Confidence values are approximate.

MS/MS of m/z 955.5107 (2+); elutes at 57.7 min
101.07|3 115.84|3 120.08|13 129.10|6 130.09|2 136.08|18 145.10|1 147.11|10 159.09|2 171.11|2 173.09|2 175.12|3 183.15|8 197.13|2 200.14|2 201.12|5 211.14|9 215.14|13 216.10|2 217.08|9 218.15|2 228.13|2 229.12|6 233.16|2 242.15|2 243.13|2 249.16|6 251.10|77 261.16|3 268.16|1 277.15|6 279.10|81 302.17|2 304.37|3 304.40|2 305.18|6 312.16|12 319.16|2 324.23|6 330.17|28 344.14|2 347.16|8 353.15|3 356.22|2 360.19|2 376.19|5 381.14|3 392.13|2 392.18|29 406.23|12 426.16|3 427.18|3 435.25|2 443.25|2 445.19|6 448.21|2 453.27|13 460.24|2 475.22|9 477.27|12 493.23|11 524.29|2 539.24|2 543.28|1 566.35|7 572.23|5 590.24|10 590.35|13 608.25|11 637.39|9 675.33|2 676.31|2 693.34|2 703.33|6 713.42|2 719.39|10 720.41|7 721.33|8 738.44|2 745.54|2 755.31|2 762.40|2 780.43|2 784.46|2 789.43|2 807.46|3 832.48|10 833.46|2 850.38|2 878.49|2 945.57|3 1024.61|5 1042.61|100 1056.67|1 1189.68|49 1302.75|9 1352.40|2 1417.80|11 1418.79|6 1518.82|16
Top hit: no peptide assigned
Precursor neutral mass: 1909.007 Da

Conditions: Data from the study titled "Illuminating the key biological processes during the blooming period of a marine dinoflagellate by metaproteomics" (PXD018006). The sample originates from Prorocentrum donghaiense. Sample conditions: material: cells (field phytoplankton); setting: coastal sea, dinoflagellate bloom area; extract: tryptic peptides, high-pH reversed-phase fraction. The digest was prepared with trypsin. The instrument was Q Exactive HF, and the fragmentation method was HCD.